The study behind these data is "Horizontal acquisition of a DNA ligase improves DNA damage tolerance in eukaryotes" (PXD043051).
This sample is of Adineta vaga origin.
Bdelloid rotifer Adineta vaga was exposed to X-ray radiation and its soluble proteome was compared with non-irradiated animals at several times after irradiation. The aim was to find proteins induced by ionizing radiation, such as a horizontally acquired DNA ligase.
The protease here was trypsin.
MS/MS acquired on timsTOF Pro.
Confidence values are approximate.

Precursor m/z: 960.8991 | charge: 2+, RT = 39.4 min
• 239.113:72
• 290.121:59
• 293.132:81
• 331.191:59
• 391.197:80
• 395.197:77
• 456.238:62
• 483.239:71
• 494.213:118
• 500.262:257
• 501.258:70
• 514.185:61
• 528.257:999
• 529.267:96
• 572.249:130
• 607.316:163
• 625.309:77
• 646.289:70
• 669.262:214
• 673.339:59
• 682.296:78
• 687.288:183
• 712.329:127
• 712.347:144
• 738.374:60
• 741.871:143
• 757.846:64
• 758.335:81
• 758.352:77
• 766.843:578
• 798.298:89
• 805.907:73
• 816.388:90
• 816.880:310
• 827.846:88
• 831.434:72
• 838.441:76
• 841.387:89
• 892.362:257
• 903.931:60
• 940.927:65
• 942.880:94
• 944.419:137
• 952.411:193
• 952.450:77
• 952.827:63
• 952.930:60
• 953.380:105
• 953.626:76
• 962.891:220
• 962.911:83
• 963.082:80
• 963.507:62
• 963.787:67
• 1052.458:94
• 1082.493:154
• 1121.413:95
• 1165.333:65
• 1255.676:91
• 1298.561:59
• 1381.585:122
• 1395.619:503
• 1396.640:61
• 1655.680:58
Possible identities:
#1 HESWEEAVEHDMEHR (prob. 99%)
Modifications: none | Precursor mass error: -1.1 ppm | Bonds covered: 8 of 14 | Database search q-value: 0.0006 | Neutral mass: 1919.784 Da | Order not shown by the fragments: S3-W4, E9-H10, D11-R15
Peaks accounted for:
• 239.113:72 a2
• 290.121:59 unknown
• 293.132:81 unknown
• 331.191:59 unknown
• 391.197:80 unknown
• 395.197:77 unknown
• 456.238:62 unknown
• 483.239:71 unknown
• 494.213:118 unknown
• 500.262:257 unknown
• 501.258:70 unknown
• 514.185:61 unknown
• 528.257:999 unknown
• 529.267:96 unknown
• 572.249:130 unknown
• 607.316:163 unknown
• 625.309:77 unknown
• 646.289:70 unknown
• 669.262:214 b5
• 673.339:59 unknown
• 682.296:78 y11-H2O++
• 687.288:183 y5
• 712.329:127 unknown
• 712.347:144 unknown
• 738.374:60 unknown
• 741.871:143 unknown
• 757.846:64 unknown
• 758.335:81 unknown
• 758.352:77 unknown
• 766.843:578 unknown
• 798.298:89 b6
• 805.907:73 unknown
• 816.388:90 unknown
• 816.880:310 unknown
• 827.846:88 y13++
• 831.434:72 unknown
• 838.441:76 unknown
• 841.387:89 unknown
• 892.362:257 y14++
• 903.931:60 unknown
• 940.927:65 unknown
• 942.880:94 unknown
• 944.419:137 unknown
• 952.411:193 unknown
• 952.450:77 unknown
• 952.827:63 unknown
• 952.930:60 unknown
• 953.380:105 y7
• 953.626:76 unknown
• 962.891:220 unknown
• 962.911:83 unknown
• 963.082:80 unknown
• 963.507:62 unknown
• 963.787:67 unknown
• 1052.458:94 y8
• 1082.493:154 unknown
• 1121.413:95 unknown
• 1165.333:65 unknown
• 1255.676:91 unknown
• 1298.561:59 unknown
• 1381.585:122 y11
• 1395.619:503 unknown
• 1396.640:61 unknown
• 1655.680:58 unknown